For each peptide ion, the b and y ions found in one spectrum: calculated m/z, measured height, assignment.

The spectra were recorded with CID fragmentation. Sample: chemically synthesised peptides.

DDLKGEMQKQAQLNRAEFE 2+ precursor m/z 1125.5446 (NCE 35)
> 651.310;4 <y5>
> 658.304;3 <b6>
> 731.376;1 <y12^2+>
> 765.353;7 <y6>
> 789.345;3 <b7>
> 796.896;1 <y13^2+>
> 878.437;13 <y7>
> 889.928;16 <y15^2+>
> 913.963;6 <b16^2+>
> 917.403;3 <b8>
> 953.976;7 <y16^2+>
> 978.484;27 <b17^2+>
> 1006.495;8 <y8>
> 1010.518;100 <y17^2+>
> 1045.498;7 <b9>
> 1052.018;27 <b18^2+>
> 1068.031;50 <y18^2+>
> 1077.532;17 <y9>
> 1173.557;2 <b10>
> 1205.591;16 <y10>
> 1244.594;4 <b11>
> 1333.686;12 <y11>
> 1372.653;4 <b12>
> 1461.745;7 <y12>
> 1485.737;5 <b13>
> 1592.785;9 <y13>
> 1599.780;2 <b14>
> 1721.828;2 <y14>
> 1778.849;11 <y15>

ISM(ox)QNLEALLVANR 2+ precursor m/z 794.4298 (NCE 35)
> 289.162;13 <y2>
> 348.159;2 <b3>
> 360.199;99 <y3>
> 443.261;2 <y8^2+>
> 459.267;100 <y4>
> 476.217;5 <b4>
> 572.352;87 <y5>
> 590.260;13 <b5>
> 620.854;2 <y11^2+>
> 685.436;57 <y6>
> 694.372;41 <y12^2+>
> 703.344;21 <b6>
> 737.888;21 <y13^2+>
> 756.473;62 <y7>
> 832.387;14 <b7>
> 885.515;83 <y8>
> 903.424;19 <b8>
> 998.599;39 <y9>
> 1016.508;50 <b9>
> 1112.642;41 <y10>
> 1129.592;58 <b10>
> 1228.661;83 <b11>
> 1240.701;19 <y11>
> 1299.698;16 <b12>
> 1413.741;5 <b13>

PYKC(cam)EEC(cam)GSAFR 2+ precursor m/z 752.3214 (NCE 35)
> 261.123;7 <b2>
> 322.187;3 <y2>
> 389.218;10 <b3>
> 393.224;4 <y3>
> 404.171;4 <b6^2+>
> 480.257;6 <y4>
> 512.697;1 <b8^2+>
> 537.278;14 <y5>
> 549.249;10 <b4>
> 556.213;2 <b9^2+>
> 558.216;3 <y9^2+>
> 622.263;100 <y10^2+>
> 665.266;3 <b11^2+>
> 678.292;10 <b5>
> 697.309;33 <y6>
> 703.795;49 <y11^2+>
> 807.334;13 <b6>
> 826.351;19 <y7>
> 955.394;31 <y8>
> 967.365;7 <b7>
> 1024.386;5 <b8>
> 1111.418;4 <b9>
> 1115.424;79 <y9>
> 1182.455;4 <b10>
> 1243.519;16 <y10>
> 1329.524;7 <b11>
> 1406.583;2 <y11>

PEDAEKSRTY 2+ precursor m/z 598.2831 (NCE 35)
> 227.103;22 <b2>
> 283.129;6 <y2>
> 342.130;56 <b3>
> 413.167;18 <b4>
> 427.722;11 <y7^2+>
> 439.230;14 <y3>
> 457.222;17 <b8^2+>
> 485.235;100 <y8^2+>
> 507.746;50 <b9^2+>
> 526.262;68 <y4>
> 542.209;32 <b5>
> 549.757;38 <y9^2+>
> 654.357;68 <y5>
> 670.304;16 <b6>
> 757.336;3 <b7>
> 783.400;40 <y6>
> 854.437;33 <y7>
> 913.437;7 <b8>
> 969.464;59 <y8>
> 1098.506;11 <y9>

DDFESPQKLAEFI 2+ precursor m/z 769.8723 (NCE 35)
> 279.170;14 <y2>
> 408.213;3 <y3>
> 479.250;3 <y4>
> 507.172;3 <b4>
> 566.269;4 <b10^2+>
> 592.334;2 <y5>
> 594.204;6 <b5>
> 630.791;22 <b11^2+>
> 654.845;2 <y11^2+>
> 691.257;2 <b6>
> 704.325;100 <b12^2+>
> 720.429;3 <y6>
> 819.316;2 <b7>
> 945.540;13 <y8>
> 947.411;3 <b8>
> 1032.572;7 <y9>
> 1060.495;10 <b9>
> 1131.532;21 <b10>
> 1260.574;45 <b11>
> 1407.643;2 <b12>

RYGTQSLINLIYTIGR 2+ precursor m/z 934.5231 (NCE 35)
> 320.172;4 <b2>
> 345.224;9 <y3>
> 377.193;4 <b3>
> 446.272;20 <y4>
> 460.253;9 <b8^2+>
> 478.241;9 <b4>
> 517.275;13 <b9^2+>
> 573.817;65 <b10^2+>
> 588.361;11 <y10^2+>
> 606.299;15 <b5>
> 609.336;37 <y5>
> 630.359;17 <b11^2+>
> 631.877;4 <y11^2+>
> 693.331;26 <b6>
> 695.906;4 <y12^2+>
> 711.891;11 <b12^2+>
> 722.420;26 <y6>
> 746.430;4 <y13^2+>
> 762.414;15 <b13^2+>
> 774.941;4 <y14^2+>
> 806.416;35 <b7>
> 818.956;7 <b14^2+>
> 835.504;30 <y7>
> 847.467;20 <b15^2+>
> 856.473;13 <y15^2+>
> 919.500;78 <b8>
> 949.547;35 <y8>
> 1033.542;52 <b9>
> 1062.631;43 <y9>
> 1146.627;65 <b10>
> 1175.715;28 <y10>
> 1259.711;100 <b11>
> 1262.747;41 <y11>
> 1390.805;11 <y12>
> 1422.774;46 <b12>
> 1491.853;9 <y13>
> 1523.822;17 <b13>
> 1548.874;30 <y14>
> 1636.906;9 <b14>
> 1693.927;35 <b15>
> 1711.938;59 <y15>

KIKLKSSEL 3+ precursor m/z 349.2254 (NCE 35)
> 132.102;35 <y1>
> 242.186;1 <b2>
> 306.234;7 <b5^2+>
> 370.281;3 <b3>
> 393.266;6 <b7^2+>
> 435.209;3 <y4>
> 457.787;100 <b8^2+>
> 483.365;3 <b4>

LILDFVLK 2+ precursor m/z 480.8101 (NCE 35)
> 227.175;24 <b2>
> 340.259;2 <b3>
> 506.334;1 <y4>
> 621.361;6 <y5>
> 734.445;100 <y6>
> 814.507;1 <b7>
> 847.529;2 <y7>

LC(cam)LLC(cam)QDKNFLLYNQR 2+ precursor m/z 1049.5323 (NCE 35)
> 303.178;4 <y2>
> 387.206;32 <b3>
> 417.220;31 <y3>
> 500.290;10 <b4>
> 516.254;2 <b8^2+>
> 534.285;2 <y8^2+>
> 573.276;1 <b9^2+>
> 580.284;91 <y4>
> 598.333;2 <y9^2+>
> 646.810;3 <b10^2+>
> 660.321;10 <b5>
> 693.368;98 <y5>
> 719.875;3 <y11^2+>
> 759.894;4 <b12^2+>
> 788.379;10 <b6>
> 799.891;31 <y12^2+>
> 806.452;62 <y6>
> 841.426;1 <b13^2+>
> 856.433;27 <y13^2+>
> 898.447;3 <b14^2+>
> 903.406;46 <b7>
> 912.975;47 <y14^2+>
> 953.520;71 <y7>
> 962.476;2 <b15^2+>
> 992.990;12 <y15^2+>
> 1031.501;40 <b8>
> 1067.563;85 <y8>
> 1145.544;19 <b9>
> 1195.658;100 <y9>
> 1292.613;25 <b10>
> 1310.685;52 <y10>
> 1405.697;27 <b11>
> 1438.744;41 <y11>
> 1518.781;31 <b12>
> 1598.774;50 <y12>
> 1681.844;15 <b13>
> 1711.858;9 <y13>
> 1795.887;4 <b14>
> 1824.943;4 <y14>
> 1923.946;5 <b15>

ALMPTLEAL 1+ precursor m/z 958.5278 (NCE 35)
> 413.222;1 <b4>
> 445.266;2 <y4>
> 514.269;3 <b5>
> 627.353;26 <b6>
> 643.366;100 <y6>
> 756.396;58 <b7>
> 774.407;30 <y7>
> 827.433;93 <b8>

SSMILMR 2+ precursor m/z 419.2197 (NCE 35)
> 175.119;52 <y1>
> 306.159;67 <y2>
> 375.704;4 <y6^2+>
> 532.328;99 <y4>
> 663.368;100 <y5>
> 750.400;3 <y6>

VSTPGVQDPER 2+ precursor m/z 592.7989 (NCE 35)
> 175.119;2 <y1>
> 288.155;2 <b3>
> 304.162;3 <y2>
> 372.188;2 <y6^2+>
> 401.214;12 <y3>
> 442.230;1 <b5>
> 449.225;100 <y8^2+>
> 499.749;42 <y9^2+>
> 516.241;6 <y4>
> 541.298;4 <b6>
> 543.265;3 <y10^2+>
> 644.300;11 <y5>
> 669.357;2 <b7>
> 743.368;3 <y6>
> 784.384;9 <b8>
> 800.390;3 <y7>
> 897.442;26 <y8>
> 998.490;2 <y9>
> 1010.479;2 <b10>

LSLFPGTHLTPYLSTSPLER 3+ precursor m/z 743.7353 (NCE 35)
> 314.207;3 <b3>
> 395.209;1 <y7^2+>
> 417.246;2 <y3>
> 461.276;14 <b4>
> 514.298;32 <y4>
> 534.298;3 <b10^2+>
> 581.809;60 <y10^2+>
> 582.824;13 <b11^2+>
> 601.330;34 <y5>
> 615.350;1 <b6>
> 632.333;2 <y11^2+>
> 664.356;24 <b12^2+>
> 702.378;30 <y6>
> 716.398;3 <b7>
> 720.898;46 <b13^2+>
> 757.404;2 <y13^2+>
> 764.414;9 <b14^2+>
> 789.410;53 <y7>
> 807.928;1 <y14^2+>
> 814.938;14 <b15^2+>
> 836.439;3 <y15^2+>
> 853.457;2 <b8>
> 858.454;14 <b16^2+>
> 884.965;100 <y16^2+>
> 902.494;13 <y8>
> 906.980;1 <b17^2+>
> 958.499;24 <y17^2+>
> 963.522;2 <b18^2+>
> 966.541;3 <b9>
> 1015.041;18 <y18^2+>
> 1028.043;4 <b19^2+>
> 1058.557;8 <y19^2+>
> 1065.557;2 <y9>
> 1067.588;39 <b10>
> 1162.610;10 <y10>
> 1164.641;2 <b11>
> 1327.704;4 <b12>